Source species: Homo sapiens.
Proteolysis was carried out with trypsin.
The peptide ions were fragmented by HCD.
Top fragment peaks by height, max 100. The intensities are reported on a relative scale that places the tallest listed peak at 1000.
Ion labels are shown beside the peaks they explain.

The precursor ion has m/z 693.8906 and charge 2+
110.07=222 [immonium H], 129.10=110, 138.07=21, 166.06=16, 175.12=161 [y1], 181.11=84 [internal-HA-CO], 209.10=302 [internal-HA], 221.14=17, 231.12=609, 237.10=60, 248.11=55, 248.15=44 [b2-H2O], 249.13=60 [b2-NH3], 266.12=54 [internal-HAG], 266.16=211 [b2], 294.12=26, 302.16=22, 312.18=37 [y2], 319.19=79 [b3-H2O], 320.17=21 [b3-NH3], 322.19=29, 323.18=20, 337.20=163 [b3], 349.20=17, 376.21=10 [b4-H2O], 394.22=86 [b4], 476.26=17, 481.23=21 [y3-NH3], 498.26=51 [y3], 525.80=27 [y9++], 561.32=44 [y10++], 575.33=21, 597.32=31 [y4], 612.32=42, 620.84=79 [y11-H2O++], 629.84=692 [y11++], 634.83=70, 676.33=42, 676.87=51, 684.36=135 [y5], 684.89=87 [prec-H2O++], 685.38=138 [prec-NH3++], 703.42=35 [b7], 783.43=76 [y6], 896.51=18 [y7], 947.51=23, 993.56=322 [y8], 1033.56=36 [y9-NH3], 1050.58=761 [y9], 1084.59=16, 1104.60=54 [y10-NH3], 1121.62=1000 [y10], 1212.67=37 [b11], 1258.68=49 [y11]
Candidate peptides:
* KHAGPIVSVWHR, 99%
Mods: none
Elemental formula: C64H99N21O14
Calculated mass: 1385.7680 Da
Precursor mass error: -1.0 ppm
Bond coverage: 11 of 11
Source protein: Regulation of nuclear pre-mRNA domain-containing protein 1B (RPRD1B, Q9NQG5)
Taxon: Homo sapiens
Observed mass: 1385.767 Da